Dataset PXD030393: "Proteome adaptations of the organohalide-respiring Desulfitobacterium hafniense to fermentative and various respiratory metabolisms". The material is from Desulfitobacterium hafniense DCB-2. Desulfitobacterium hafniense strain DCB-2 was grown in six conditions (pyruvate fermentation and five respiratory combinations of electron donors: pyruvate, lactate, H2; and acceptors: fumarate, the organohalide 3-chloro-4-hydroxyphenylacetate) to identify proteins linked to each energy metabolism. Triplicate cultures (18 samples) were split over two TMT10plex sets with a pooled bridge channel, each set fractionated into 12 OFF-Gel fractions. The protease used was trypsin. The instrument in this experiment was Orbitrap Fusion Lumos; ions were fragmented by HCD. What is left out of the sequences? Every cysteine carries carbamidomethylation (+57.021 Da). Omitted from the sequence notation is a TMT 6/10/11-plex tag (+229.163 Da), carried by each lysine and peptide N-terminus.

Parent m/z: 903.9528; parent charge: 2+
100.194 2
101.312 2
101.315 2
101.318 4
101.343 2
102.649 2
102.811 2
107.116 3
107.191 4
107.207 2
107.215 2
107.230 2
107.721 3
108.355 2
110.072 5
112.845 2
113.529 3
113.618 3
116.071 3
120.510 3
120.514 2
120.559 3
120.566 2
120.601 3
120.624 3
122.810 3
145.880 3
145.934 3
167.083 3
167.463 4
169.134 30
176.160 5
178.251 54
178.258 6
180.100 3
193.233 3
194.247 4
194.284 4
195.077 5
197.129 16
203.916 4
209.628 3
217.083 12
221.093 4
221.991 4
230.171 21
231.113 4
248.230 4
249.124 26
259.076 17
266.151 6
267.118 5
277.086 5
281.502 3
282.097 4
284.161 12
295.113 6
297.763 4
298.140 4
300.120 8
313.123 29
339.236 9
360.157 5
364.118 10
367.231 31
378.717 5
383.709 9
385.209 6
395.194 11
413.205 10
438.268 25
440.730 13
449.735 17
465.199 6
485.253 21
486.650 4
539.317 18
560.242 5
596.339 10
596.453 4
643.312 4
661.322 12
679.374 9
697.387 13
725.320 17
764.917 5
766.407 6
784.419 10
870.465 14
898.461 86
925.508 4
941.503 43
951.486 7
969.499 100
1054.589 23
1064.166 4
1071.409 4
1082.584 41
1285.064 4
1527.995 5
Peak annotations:
* 969.499 = b(8)
* 898.461 = b(7)
* 941.503 = a(8)
* 1082.584 = b(9)
* 367.231 = b(1)
* 169.134 = int PV-28
* 313.123 = y(2)
* 249.124 = y(2)-64
* 438.268 = b(2)
* 1054.589 = a(9)
* 485.253 = b(8)^2
* 230.171 = tag ion
* 539.317 = b(3)
* 449.735 = b(7)^2
* 259.076 = int EM(+15.99)-18
* 725.320 = y(6)
* 197.129 = int PV
* 870.465 = a(7)
* 697.387 = b(5)
* 440.730 = b(7)-18^2
* 284.161 = int PVS
* 661.322 = y(6)-64
* 217.083 = int SE
* 364.118 = int SEM(+15.99)
* 413.205 = int PVSE
* 596.339 = b(4)
* 784.419 = b(6)
* 679.374 = b(5)-18
* 339.236 = a(1)
* 951.486 = b(8)-18
* 766.407 = b(6)-18
* 465.199 = y(4)-64
* 295.113 = y(2)-18
* 266.151 = int PVS-18
* 277.086 = int EM(+15.99)
* 110.072 = H immonium
* 560.242 = int PVSEM(+15.99)
Proposed peptide: HATGTSNAIPVSEM(+15.99)F (confident)
Molecular formula: C75[13C]4H124N19[15N]O26S | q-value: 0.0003 | Source protein: ABC transporter substrate-binding protein (Dhaf_1947, B8FR72) | Residues: 141-155 | Observed mass: 1805.891 Da | Termini: one end was not made by the enzyme | Order not fixed by the main ion series: P10-E13, M14-F15